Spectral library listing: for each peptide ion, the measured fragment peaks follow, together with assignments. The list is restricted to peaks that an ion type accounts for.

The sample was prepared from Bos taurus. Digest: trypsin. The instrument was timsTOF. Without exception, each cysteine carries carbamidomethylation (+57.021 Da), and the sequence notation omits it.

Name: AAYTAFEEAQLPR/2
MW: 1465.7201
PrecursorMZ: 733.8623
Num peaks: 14
272.168 13 y2
385.252 14 y3
407.197 10 b4
460.213 13 b5-18
478.220 14 b5
513.311 13 y4
584.346 22 y5
653.821 8 y11-18^2
713.390 61 y6
824.420 11 y7-18
842.424 32 y7
989.495 100 y8
1060.534 90 y9
1161.586 46 y10
Estimated confidence: firm

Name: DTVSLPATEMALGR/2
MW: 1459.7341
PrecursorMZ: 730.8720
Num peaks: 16
282.181 2 internal-LPA
298.136 7 b3-18
345.224 3 y3
385.171 11 b4-18
399.187 7 internal-PATE
403.179 9 b4
416.260 4 y4
473.240 12 y9^2
498.251 18 b5-18
516.262 3 b5
622.841 3 y12^2
676.338 5 y6
928.466 3 y9-17
945.477 100 y9
1058.564 8 y10
1145.585 26 y11
Estimated confidence: firm